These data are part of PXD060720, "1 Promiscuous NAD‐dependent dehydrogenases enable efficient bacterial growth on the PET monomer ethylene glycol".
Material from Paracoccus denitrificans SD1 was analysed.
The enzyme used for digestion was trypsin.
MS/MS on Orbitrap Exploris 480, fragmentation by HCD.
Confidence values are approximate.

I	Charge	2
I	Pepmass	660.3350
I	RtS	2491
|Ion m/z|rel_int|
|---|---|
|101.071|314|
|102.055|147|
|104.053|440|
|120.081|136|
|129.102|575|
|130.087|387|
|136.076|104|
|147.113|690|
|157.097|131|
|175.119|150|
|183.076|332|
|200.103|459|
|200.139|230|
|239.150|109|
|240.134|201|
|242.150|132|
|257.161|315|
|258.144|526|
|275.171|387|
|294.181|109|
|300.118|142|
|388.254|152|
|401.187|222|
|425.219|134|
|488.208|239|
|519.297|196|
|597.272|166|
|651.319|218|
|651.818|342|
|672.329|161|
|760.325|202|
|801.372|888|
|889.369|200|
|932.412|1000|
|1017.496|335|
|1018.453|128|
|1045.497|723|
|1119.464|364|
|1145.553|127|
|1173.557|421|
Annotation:
ion	m/z
y1 +K	147.113
y2 +Q	275.171
y3 +L	388.254
y4 +M	519.297
b4	488.208
b6 +AL	672.329
b7 +E	801.372
b7++	401.187
b8 +M	932.412
b9 +L	1045.497
b10 +Q	1173.557
y1-H2O	129.102
y1-NH3	130.087
y2-H2O	257.161
y2-NH3	258.144
a9	1017.496
a10	1145.553
prec-NH3++	651.818
internal LQ	242.150
immonium Q	101.071
immonium E	102.055
immonium M	104.053
Ranked matches:
  SREDALEMLQK: 99%
Error: +0.3 ppm | Intensity explained: 71% | Taxon: Paracoccus denitrificans | Observed mass: 1318.655 Da